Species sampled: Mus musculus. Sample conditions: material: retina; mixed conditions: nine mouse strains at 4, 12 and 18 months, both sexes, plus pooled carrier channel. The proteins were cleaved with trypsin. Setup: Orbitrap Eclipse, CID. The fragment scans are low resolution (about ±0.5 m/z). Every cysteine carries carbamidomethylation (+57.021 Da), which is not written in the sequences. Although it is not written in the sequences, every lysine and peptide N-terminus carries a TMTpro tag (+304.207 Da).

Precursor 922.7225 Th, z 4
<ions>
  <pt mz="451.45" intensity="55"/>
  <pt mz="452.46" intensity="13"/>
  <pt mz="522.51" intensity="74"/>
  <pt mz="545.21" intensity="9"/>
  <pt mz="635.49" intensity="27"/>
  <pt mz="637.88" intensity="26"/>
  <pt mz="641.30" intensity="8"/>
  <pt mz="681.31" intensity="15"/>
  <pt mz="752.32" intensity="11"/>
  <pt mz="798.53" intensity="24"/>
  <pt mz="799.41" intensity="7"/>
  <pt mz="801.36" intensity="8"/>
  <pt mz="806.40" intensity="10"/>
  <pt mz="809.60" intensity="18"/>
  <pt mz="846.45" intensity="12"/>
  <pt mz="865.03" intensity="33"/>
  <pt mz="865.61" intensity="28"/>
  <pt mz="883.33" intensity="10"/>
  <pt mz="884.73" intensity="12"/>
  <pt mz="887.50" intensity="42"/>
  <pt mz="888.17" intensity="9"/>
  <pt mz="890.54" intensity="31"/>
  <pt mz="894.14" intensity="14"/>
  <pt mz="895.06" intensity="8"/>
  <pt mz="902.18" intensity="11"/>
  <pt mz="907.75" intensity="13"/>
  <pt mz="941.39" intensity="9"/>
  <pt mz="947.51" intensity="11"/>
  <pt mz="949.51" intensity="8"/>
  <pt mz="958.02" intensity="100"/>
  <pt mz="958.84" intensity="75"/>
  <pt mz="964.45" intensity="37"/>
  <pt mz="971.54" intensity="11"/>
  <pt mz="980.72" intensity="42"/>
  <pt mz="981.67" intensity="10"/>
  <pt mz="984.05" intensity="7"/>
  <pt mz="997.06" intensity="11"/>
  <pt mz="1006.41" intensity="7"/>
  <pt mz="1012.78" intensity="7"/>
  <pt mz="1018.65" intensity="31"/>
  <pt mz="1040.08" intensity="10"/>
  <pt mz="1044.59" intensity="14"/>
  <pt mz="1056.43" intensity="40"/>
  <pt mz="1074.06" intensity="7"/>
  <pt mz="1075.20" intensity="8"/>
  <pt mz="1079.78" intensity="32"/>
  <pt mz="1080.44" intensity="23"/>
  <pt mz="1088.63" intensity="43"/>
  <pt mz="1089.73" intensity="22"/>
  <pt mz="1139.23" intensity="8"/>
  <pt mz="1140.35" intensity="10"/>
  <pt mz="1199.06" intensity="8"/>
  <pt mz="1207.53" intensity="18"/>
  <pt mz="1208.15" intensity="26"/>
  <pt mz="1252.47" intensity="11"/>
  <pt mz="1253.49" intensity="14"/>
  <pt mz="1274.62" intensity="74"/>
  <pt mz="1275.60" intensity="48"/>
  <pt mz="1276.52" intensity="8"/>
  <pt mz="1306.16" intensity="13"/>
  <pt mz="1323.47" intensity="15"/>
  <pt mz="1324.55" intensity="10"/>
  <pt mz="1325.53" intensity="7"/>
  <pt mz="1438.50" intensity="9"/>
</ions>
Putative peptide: FQTPYFWPTQQWPAEDTDYAIYLAK
Confidence: 99%
Mods: only the fixed ones
Formula: C165[13C]14H249N33[15N]4O47
Calculated monoisotopic mass: 3686.8583 Da
Intensity explained: 46%
Bond coverage: 12 of 24
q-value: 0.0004
From protein: Regulator of G-protein signaling 9 (Rgs9, O54828)
Position in protein: 103-127
Observed mass: 3686.861 Da
Peak annotations:
- y(1), 451.45
- y(2), 522.51
- y(3), 635.49
- b(3), 681.31
- y(4), 798.53
- y(4) 13C, 799.41
- y(13)++, 887.50
- b(5), 941.39
- b(12)++, 958.02
- y(14)-H2O++, 971.54
- y(14)++, 980.72
- b(13)++, 1006.41
- y(15)++, 1044.59
- b(6), 1088.63
- b(6) 13C, 1089.73
- y(18)++, 1207.53
- b(7), 1274.62
- b(7) 13C, 1275.60